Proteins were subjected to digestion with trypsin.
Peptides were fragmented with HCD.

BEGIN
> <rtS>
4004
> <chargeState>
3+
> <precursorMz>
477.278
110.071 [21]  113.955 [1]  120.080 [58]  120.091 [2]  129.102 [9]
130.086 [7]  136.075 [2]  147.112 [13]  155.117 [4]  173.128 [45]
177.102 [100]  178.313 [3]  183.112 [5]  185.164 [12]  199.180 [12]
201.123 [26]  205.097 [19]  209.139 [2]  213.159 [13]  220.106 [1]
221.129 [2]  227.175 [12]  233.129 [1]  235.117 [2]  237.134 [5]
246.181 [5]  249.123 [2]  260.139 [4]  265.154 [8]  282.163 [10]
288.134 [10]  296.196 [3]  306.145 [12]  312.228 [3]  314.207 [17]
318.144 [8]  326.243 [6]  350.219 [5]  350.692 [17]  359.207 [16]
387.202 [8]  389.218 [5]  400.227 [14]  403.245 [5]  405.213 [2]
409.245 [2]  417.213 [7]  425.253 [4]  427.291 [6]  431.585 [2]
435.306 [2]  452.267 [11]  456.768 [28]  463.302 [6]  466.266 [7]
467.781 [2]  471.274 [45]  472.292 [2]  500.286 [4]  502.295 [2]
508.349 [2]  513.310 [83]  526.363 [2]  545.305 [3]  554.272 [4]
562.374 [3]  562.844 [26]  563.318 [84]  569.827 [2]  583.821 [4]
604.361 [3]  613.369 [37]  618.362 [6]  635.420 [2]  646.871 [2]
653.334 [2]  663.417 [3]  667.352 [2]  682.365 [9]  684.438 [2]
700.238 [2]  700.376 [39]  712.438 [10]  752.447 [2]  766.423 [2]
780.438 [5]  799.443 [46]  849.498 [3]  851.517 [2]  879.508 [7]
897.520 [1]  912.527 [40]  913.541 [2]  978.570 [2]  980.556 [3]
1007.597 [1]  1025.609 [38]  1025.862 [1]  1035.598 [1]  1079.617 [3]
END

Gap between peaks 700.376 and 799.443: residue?
Taking the difference yields 99.067, in agreement with valine (V), residue mass 99.068.

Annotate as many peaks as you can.
177.102 = a(2)+; 563.318 = y(5)+; 513.310 = y(9)++; 120.080 = F immonium; 799.443 = y(7)+; 173.128 = int TV-CO; 471.274 = p-H2O+++; 912.527 = y(8)+; 700.376 = y(6)+; 1025.609 = y(9)+; 613.369 = y(11)++; 456.768 = y(8)++; 562.844 = y(10)++; 201.123 = int TV; 110.071 = H immonium; 205.097 = b(2)+; 350.692 = y(6)++; 314.207 = int TVL; 400.227 = y(7)++; 213.159 = int VL; 147.112 = y(1)+; 227.175 = int LL; 185.164 = int VL-CO; 306.145 = b(3)+; 199.180 = int LL-CO; 288.134 = b(3)-H2O+; 712.438 = b(7)-H2O+; 282.163 = y(5)++; 129.102 = y(1)-H2O+; 318.144 = int PGY; 387.202 = b(4)-H2O+; 130.086 = y(1)-NH3+; 417.213 = int PGYV; 466.266 = y(4)+; 463.302 = int LLVH; 326.243 = int VLL; 427.291 = int TVLL; 246.181 = y(2)+; 183.112 = int TV-H2O; 237.134 = int VH; 350.219 = int LVH; 425.253 = b(8)-H2O++; 583.821 = b(11)-H2O++; 500.286 = b(5)-H2O+; 604.361 = y(11)-H2O++; 296.196 = int TVL-H2O; 849.498 = b(8)-H2O+; 235.117 = int HP; 409.245 = y(3)+; 249.123 = int FT; 136.075 = Y immonium; 405.213 = b(4)+; 502.295 = b(10)-H2O++; 209.139 = int VH-CO; 221.129 = int FT-CO

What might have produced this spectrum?
GFTVLLVHPGYVK (confidence 99%)

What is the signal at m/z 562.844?
That peak, m/z 562.844, is y(10)++: the last 10 residues (VLLVHPGYVK), charge 2+.

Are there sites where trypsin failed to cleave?
No, none.

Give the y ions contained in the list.
y1, y2, y3, y4, y5, y6, y7, y8, y9, y10 and y11.